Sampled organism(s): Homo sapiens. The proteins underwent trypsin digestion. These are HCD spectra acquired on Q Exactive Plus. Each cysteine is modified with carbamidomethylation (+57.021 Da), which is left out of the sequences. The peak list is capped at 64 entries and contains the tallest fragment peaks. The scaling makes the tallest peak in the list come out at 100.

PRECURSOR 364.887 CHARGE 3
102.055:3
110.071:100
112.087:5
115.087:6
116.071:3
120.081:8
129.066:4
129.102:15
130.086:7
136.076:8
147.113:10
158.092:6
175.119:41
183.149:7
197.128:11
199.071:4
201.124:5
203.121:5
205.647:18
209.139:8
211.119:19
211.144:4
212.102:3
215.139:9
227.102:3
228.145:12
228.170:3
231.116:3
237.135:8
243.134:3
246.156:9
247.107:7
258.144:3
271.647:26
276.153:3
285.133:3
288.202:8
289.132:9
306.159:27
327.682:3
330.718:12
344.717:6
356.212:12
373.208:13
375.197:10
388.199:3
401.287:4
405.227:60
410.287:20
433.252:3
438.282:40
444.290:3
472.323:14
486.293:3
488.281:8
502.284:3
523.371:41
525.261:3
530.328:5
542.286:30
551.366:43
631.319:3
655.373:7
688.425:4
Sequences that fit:
* ARPLLHVMR: 99%
Mods: none
Molecular formula: C48H85N17O10S
Cleavages seen: 6 of 8
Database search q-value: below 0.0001
Protein: Brefeldin A-inhibited guanine nucleotide-exchange protein 3 (ARFGEF3, Q5TH69)
Residues: 1197-1205
Precursor neutral mass: 1091.639 Da
Residues whose order the peaks leave open: A1-R2, P3-L4
Matched peaks: 175.119 y1, 306.159 y2, 405.227 y3, 542.286 y4, 271.647 y4^2+, 655.373 y5, 433.252 y7^2+, 228.145 b2, 438.282 b4, 551.366 b5, 688.425 b6, 344.717 b6^2+, 158.092 y1-17, 289.132 y2-17, 388.199 y3-17, 525.261 y4-17, 211.119 b2-17, 410.287 a4, 523.371 a5, 183.149 internal-PL-28, 203.121 internal-VM-28, 209.139 internal-HV-28, 211.144 internal-PL, 231.116 internal-VM, 237.135 internal-HV, 110.071 Imm-H, 112.087 Imm-R-17